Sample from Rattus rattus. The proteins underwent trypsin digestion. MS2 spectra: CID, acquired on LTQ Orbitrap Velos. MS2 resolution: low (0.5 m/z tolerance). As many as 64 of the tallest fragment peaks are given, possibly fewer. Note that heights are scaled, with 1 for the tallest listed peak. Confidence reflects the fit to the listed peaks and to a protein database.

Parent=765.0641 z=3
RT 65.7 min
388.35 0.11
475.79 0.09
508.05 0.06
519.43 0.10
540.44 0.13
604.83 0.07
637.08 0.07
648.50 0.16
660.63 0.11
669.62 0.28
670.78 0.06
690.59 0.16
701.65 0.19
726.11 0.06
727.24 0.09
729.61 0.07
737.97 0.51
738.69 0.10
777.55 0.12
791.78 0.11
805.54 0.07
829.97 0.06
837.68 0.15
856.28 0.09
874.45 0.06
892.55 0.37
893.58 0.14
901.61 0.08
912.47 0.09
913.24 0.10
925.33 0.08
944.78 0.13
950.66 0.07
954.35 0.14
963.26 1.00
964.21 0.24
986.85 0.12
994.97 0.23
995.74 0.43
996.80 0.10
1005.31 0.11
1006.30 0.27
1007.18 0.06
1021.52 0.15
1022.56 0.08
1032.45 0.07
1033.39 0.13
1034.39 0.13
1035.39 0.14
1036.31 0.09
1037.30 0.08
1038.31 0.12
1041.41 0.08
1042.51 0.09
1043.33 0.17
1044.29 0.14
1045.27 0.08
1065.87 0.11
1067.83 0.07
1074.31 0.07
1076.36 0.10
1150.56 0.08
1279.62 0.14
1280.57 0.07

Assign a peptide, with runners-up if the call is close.
- (itraq8)-TLEEDEEELFK(itraq8)M(ox)R (confident)

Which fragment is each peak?
901.61 y4, 508.05 y5(2+), 637.08 y7(2+), 701.65 y8(2+), 944.78 y12(2+), 519.43 b2, 648.50 b3, 777.55 b4, 892.55 b5, 1021.52 b6, 1150.56 b7, 1279.62 b8, 986.85 b11(2+), 874.45 b5-H2O, 893.58 b5 isotope, 1022.56 b6 isotope, 1280.57 b8 isotope

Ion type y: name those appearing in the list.
y4, y5, y7, y8 and y12.

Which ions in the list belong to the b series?
b2, b3, b4, b5, b6, b7, b8 and b11.

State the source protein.
RAN binding protein 1 (Ranbp1, D4A2G9, Rattus norvegicus), residues 56 to 68 (shared; other genes: 1).

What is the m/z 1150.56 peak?
What appears at m/z 1150.56 is b7, namely the first 7 residues (TLEEDEE), charge 1+.